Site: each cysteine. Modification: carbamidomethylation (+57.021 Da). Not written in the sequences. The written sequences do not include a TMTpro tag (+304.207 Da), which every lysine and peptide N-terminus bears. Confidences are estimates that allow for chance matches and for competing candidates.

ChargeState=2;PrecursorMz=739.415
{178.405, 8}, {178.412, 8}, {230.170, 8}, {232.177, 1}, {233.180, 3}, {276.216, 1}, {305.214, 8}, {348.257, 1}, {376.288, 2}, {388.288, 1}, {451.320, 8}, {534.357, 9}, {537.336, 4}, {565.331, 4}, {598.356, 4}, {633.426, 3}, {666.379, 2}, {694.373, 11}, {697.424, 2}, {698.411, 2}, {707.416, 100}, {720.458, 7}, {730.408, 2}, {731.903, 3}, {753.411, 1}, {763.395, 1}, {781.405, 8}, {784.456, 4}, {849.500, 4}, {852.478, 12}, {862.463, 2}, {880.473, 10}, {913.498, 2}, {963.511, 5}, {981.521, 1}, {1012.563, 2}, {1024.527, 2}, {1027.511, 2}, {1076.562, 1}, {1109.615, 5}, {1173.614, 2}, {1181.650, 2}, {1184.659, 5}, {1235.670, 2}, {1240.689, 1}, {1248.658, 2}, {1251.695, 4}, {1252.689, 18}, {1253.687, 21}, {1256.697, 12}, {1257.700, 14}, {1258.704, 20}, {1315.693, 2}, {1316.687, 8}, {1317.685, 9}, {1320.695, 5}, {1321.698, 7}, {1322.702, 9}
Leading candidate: PYESVM[Oxidation]K (confidence 90%)
Mods: oxidation on M6 | Monoisotopic mass: 1476.8143 Da | Intensity explained: 53% | Bonds covered: 6 of 6 | Observed mass: 1476.815 Da | Order not fixed by the main ion series: none
Ion assignments:
707.42 → p-CH4SO(2+)
852.48 → a5
694.37 → b3
880.47 → b5
534.36 → y2-CH4SO
781.41 → b4
305.21 → whole tag
451.32 → y1
720.46 → y4-CH4SO
963.51 → b6-CH4SO
598.36 → y2
537.34 → a2
565.33 → b2
784.46 → y4
849.50 → y5-CH4SO
633.43 → y3-CH4SO
862.46 → b5-H2O
1012.56 → y6-CH4SO
1027.51 → b6
666.38 → a3
697.42 → y3
730.41 → p-H2O(2+)
913.50 → y5
763.40 → b4-H2O
1076.56 → y6
753.41 → a4

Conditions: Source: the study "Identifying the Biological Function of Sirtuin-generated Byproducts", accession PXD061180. The sample was sourced from Homo sapiens. Experimental condition: strain: HCT116; material: cell lysate; extract: soluble fraction after 48-58 °C heat gradient; multiplexed treatments: water control, O-acetyl-ADP-ribose, ADP-ribose, nicotinamide, NAD, AMP (1 mM each). Digestion of the proteins employed trypsin. The fragmentation method was HCD, and the measurements were made on Orbitrap Fusion Lumos.